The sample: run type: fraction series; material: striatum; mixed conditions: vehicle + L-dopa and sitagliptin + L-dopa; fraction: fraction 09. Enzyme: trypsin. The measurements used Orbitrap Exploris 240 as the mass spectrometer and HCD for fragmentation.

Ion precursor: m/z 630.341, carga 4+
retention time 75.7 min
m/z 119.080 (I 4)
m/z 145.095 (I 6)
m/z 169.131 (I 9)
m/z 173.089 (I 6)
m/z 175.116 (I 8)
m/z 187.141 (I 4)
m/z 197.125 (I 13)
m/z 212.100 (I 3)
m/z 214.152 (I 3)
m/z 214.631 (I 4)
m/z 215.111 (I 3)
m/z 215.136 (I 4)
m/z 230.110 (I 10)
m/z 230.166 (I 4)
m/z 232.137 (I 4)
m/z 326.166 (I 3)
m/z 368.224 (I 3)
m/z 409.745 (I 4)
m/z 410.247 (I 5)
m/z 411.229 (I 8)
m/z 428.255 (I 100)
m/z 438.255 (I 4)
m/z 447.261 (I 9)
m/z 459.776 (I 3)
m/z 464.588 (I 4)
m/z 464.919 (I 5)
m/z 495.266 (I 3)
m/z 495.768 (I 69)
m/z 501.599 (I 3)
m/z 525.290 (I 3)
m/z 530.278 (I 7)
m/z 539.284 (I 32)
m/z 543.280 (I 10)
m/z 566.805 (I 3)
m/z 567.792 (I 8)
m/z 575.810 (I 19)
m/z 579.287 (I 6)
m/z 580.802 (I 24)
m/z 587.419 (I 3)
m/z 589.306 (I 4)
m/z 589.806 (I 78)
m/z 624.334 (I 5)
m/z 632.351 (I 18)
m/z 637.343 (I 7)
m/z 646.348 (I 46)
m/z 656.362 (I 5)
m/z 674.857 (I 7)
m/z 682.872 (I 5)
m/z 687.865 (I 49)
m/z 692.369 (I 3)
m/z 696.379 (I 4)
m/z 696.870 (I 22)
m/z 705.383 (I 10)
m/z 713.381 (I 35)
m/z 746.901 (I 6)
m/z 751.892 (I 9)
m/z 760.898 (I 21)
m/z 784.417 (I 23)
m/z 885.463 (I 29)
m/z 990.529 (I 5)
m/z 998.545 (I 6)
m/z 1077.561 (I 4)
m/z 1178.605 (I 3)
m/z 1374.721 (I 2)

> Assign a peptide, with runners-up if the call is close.
[TMT6plex]-K[TMT6plex]AC[Carbamidomethyl]GDSTLTQITAGLDPVGR
P(correct): 0.99

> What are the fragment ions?
- 145.10: int. TA-CO
- 169.13: int. PV-CO
- 173.09: int. TA
- 175.12: y1
- 187.14: int. TL-CO
- 197.13: int. PV
- 212.10: int. TQ-H2O
- 214.63: y4++
- 215.11: y2-NH3
- 215.14: int. TL
- 230.11: int. TQ
- 230.17: whole tag
- 232.14: y2
- 326.17: int. LDP
- 409.75: b3++
- 410.25: y4-H2O
- 411.23: y4-NH3
- 428.26: y4
- 438.26: b4++
- 495.77: b5++
- 530.28: b6-H2O++
- 539.28: b6++
- 543.28: y5
- 580.80: b7-H2O++
- 587.42: b1
- 589.81: b7++
- 637.34: b8-H2O++
- 646.35: b8++
- 656.36: y6
- 687.87: b9-H2O++
- 696.87: b9++
- 713.38: y7
- 751.89: b10-H2O++
- 760.90: b10++
- 784.42: y8
- 885.46: y9
- 990.53: b5
- 998.55: y10
- 1077.56: b6
- 1178.61: b7
- 1374.72: b9-H2O

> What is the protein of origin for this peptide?
Guanine nucleotide-binding protein G(I)/G(S)/G(T) subunit beta-2 (Gnb2, P62880), residues 23 to 42.

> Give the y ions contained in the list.
y1, y2, y4, y5, y6, y7, y8, y9 and y10.

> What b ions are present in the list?
b1, b3, b4, b5, b6, b7, b8, b9 and b10.

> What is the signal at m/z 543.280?
The signal at m/z 543.280 corresponds to y5, namely the last 5 residues (DPVGR), charge 1+.